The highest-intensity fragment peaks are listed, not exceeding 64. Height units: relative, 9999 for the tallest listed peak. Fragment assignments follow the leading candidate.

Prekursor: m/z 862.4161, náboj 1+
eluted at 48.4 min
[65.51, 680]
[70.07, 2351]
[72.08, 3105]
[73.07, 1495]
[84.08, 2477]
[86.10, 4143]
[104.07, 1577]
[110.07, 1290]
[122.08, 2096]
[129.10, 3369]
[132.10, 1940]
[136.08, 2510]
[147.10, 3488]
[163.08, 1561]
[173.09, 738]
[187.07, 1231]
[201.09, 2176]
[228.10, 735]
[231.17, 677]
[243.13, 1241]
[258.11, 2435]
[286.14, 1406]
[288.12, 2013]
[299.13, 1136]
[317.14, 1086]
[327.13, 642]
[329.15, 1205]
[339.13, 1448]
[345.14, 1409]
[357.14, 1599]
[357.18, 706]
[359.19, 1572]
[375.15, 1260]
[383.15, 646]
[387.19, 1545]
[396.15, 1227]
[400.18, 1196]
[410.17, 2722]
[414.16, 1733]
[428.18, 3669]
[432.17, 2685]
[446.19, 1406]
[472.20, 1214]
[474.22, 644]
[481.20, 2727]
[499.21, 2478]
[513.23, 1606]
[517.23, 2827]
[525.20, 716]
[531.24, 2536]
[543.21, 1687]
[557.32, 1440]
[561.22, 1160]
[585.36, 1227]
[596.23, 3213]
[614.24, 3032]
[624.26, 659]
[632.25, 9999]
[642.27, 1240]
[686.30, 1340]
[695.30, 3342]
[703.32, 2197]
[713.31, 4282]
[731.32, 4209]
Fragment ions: y1 (132.10), y2 (231.17), b2 (201.09), b3 (258.11), b4 (345.14), b5 (446.19), b6 (517.23), b7 (632.25), b8 (731.32), b4-H2O (327.13), b5-H2O (428.18), b6-H2O (499.21), b7-H2O (614.24), b8-H2O (713.31), a2 (173.09), a4 (317.14), int(ADV) (286.14), int(TAD) (288.12), int(EGST) (375.15), int(TADV) (387.19), immonium V (72.08), immonium L/I (86.10)
Putative IDs:
* AEGSTADVL (prob. 0.99)
Molecular formula: C35H59N9O16
Calculated monoisotopic mass: 861.4080 Da
Intensity explained: 44%
Precursor neutral mass: 861.409 Da

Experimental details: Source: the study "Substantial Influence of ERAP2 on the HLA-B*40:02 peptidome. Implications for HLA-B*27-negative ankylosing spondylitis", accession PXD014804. The sample analysed here came from Homo sapiens. Recorded for this sample: strain: HMy2.C1R transfected with HLA-B*40:02; material: B lymphoblastoid cells; extract: HLA class I-bound peptides (W6/32 immunoaffinity, acid elution). Data were acquired on peptides that had not been treated with a protease. Data were collected with HCD fragmentation on Q Exactive.